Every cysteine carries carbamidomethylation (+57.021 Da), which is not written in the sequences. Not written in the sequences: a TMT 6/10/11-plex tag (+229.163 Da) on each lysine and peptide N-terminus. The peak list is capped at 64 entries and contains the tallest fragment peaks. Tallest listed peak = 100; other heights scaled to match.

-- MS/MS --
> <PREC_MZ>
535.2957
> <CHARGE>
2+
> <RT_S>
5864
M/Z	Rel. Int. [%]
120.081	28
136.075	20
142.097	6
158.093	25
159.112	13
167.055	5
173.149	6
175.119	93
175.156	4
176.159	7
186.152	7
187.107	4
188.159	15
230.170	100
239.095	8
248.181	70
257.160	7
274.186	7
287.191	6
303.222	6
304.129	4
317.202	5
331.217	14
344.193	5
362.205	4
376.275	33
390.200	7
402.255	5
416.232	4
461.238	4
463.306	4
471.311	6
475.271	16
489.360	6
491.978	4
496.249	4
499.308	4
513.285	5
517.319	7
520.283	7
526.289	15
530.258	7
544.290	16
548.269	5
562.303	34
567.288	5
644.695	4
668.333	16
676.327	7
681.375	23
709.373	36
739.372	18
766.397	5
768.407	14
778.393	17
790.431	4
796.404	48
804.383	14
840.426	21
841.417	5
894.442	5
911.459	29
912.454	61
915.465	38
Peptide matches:
1) TGSSFSVR 99%
Modified residues: only the fixed ones
Chemical formula: C43[13C]4H77N12[15N]O15
Calculated monoisotopic mass: 1068.5767 Da
Explained intensity: 51%
Bonds covered: 6 of 7
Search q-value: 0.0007
Protein: Acyl-coenzyme A thioesterase 8 (ACOT8, O14734)
Organism: Homo sapiens
Order not shown by the fragments: G2-S3
Annotated peaks: Imm-F at 120.081, y1-17 at 158.093, y1 at 175.119, tag ion at 230.170, y2-17 at 257.160, y2 at 274.186, a1 at 303.222, b1 at 331.217, y3-17 at 344.193, b3 at 475.271, parent-18^2+ at 526.289, b4-18 at 544.290, b4 at 562.303, a5 at 681.375, b5 at 709.373, y7 at 739.372, a6 at 768.407, b6-18 at 778.393, b6 at 796.404

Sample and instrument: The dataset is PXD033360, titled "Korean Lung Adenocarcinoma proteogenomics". Material from Homo sapiens was analysed. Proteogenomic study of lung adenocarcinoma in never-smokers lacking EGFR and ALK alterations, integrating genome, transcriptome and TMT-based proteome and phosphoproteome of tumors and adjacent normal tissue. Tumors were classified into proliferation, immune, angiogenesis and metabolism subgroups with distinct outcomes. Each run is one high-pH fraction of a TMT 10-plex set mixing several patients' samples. Enzyme: trypsin. Precursors were fragmented using HCD; instrument: Q Exactive.